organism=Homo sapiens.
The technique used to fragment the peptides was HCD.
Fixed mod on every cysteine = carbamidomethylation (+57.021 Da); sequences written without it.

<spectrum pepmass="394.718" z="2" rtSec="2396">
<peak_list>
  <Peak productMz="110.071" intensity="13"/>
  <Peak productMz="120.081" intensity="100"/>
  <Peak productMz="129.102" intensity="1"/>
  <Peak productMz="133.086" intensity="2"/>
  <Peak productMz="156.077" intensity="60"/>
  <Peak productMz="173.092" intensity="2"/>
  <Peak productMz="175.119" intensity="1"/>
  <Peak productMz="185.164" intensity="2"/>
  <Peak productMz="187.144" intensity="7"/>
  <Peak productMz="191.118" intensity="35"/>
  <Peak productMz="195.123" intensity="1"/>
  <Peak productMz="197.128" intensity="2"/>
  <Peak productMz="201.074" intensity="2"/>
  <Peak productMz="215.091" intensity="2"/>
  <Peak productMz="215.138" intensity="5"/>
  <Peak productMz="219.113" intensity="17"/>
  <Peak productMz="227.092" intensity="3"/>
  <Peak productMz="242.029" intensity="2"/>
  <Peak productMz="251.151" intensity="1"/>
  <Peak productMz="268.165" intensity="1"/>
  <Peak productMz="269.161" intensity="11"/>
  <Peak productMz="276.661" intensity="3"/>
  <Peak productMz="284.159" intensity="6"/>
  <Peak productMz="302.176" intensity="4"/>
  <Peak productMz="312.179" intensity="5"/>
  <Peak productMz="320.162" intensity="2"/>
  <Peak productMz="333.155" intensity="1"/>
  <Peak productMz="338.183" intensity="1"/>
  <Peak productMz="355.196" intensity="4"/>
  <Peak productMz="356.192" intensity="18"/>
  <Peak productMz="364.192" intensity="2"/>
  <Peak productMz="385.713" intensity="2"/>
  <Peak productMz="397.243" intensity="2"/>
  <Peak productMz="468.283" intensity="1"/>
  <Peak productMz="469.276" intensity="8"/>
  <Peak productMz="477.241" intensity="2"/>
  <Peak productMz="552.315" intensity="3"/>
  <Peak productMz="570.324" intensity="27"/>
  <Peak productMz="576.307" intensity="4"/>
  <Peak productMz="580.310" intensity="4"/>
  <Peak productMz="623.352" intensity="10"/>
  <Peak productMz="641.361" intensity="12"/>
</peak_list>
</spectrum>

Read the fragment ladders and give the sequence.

Converting the precursor at m/z 394.718 (2+) to neutral mass gives 787.421 Da.

y series read C-terminus first; origin at water plus a proton (19.018):
y1 156.077: +137.059 = H
y2 269.161: +113.084 = L/I
y3 356.192: +87.031 = S
y4 469.276: +113.084 = L/I
y5 570.324: +101.048 = T
y6 641.361: +71.037 = A
Gap from the last y ion to MH+: 147.07 = F

b series (read from the N-terminus; start 1.007, a proton):
b2 219.113: +218.106 = possibly A + F
b3 320.162: +101.049 = T

We match the spectrum to FATLSLH, calculated mass 787.423 Da. These steps cannot tell L from I.

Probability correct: 99%
Annotated peaks:
  110.071 imm H
  120.081 imm F
  156.077 y1
  173.092 int. AT
  187.144 int. TL-CO
  191.118 a2
  197.128 int. TL-H2O
  215.138 int. TL
  219.113 b2
  251.151 y2-H2O
  269.161 y2
  276.661 y5-H2O^2
  312.179 y6-H2O^2
  320.162 b3
  338.183 y3-H2O
  356.192 y3
  385.713 precursor-H2O^2
  469.276 y4
  552.315 y5-H2O
  570.324 y5
  623.352 y6-H2O
  641.361 y6